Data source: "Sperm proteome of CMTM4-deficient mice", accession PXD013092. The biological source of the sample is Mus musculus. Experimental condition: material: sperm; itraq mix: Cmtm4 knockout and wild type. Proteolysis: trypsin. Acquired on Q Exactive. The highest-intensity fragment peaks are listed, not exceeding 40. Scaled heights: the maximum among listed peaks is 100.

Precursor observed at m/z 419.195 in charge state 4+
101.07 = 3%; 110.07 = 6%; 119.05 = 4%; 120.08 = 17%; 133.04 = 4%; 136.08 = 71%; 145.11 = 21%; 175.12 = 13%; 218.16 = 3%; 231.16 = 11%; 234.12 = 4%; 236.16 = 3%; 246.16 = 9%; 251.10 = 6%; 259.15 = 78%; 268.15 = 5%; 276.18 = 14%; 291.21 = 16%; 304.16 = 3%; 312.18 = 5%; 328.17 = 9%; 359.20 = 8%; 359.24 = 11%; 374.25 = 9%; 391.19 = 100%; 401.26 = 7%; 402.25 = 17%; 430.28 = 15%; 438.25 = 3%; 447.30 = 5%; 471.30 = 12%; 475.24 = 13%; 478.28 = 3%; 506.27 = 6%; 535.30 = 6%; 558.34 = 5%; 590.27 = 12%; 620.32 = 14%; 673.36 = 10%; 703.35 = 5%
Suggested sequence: (+144.10)-NC(+57.02)YQNFLDYHR, probability 0.99
Modifications: an iTRAQ 4-plex tag on the N-terminus and carbamidomethylation on C2 | Monoisotopic mass: 1672.7538 Da | Cleavages seen: 6 of 10 | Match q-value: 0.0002 | Source protein: Cytochrome c oxidase subunit 6B2 (Cox6b2, Q80ZN9) | Residues: 31-41 | Species: Mus musculus | Measured neutral mass: 1672.751 Da | Order not fixed by the main ion series: C2-F6
Marked peaks:
- y1, 175.12
- y2, 312.18
- y3, 475.24
- y4, 590.27
- y5, 703.35
- b1, 259.15
- a1, 231.16
- a2, 391.19
- imm. Q, 101.07
- imm. H, 110.07
- imm. F, 120.08
- imm. C(cam), 133.04
- imm. Y, 136.08
- cleaved tag, 145.11